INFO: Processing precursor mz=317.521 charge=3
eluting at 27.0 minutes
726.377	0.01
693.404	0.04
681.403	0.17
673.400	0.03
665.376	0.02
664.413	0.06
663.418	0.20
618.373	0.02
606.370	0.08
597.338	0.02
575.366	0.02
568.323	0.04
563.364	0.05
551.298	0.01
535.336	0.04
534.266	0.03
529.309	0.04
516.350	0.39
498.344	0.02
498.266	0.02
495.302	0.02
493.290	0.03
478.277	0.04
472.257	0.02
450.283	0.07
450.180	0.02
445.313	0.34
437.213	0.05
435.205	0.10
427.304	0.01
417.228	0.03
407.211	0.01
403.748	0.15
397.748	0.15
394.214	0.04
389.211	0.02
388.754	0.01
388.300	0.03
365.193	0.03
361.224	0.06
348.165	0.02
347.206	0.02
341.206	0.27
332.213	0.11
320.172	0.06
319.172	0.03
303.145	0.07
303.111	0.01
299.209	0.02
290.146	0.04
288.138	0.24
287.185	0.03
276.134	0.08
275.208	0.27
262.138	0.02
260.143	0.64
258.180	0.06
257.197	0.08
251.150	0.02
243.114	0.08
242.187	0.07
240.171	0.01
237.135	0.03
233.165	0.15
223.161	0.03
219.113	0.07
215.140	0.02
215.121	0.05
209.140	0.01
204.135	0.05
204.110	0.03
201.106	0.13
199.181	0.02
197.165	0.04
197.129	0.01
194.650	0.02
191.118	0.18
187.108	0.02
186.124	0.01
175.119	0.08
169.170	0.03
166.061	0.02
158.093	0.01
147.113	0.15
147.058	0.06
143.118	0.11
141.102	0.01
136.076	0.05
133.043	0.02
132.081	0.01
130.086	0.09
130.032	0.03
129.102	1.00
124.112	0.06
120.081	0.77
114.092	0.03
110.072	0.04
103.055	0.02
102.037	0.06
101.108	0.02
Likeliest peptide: (+43.01)-MIFAGIKK
Probability: 75%
Next best: (+43.01)-MIFAGLKK 10%
The sequence fits with Ile and with Leu.
Observed mass: 949.541 Da
Peak labels, taking the likeliest candidate: {"y1": 147.113, "y2": 275.208, "y3(2+)": 194.650, "y4": 445.313, "y4(2+)": 223.161, "y5": 516.350, "y6": 663.418, "y6(2+)": 332.213, "y7(2+)": 388.754, "b2": 288.138, "b3": 435.205, "y1-H2O": 129.102, "y1-NH3": 130.086, "y2-H2O": 257.197, "y2-NH3": 258.180, "y4-H2O": 427.304, "b7-NH3(2+)": 394.214, "a1": 147.058, "a2": 260.143, "a3": 407.211, "internal FA-CO": 191.118, "internal FA": 219.113, "internal IK": 242.187, "internal FAG": 276.134, "internal GIK": 299.209, "imm(K)": 101.108, "imm(F)": 120.081}

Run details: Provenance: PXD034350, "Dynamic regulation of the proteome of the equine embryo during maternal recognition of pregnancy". Organism of origin: Equus caballus. Embryo samples concentrated on 10K Amicon filters, short SDS-PAGE, in-gel reduction, alkylation, LysC and trypsin digestion; nano-LC on a 50 cm C18 EasySpray column coupled to a Q Exactive HF-X, data-dependent acquisition, MaxQuant analysis. Conditions of this sample: material: embryo (conceptus). Digestion of the proteins employed trypsin. Note that fragmentation was by HCD.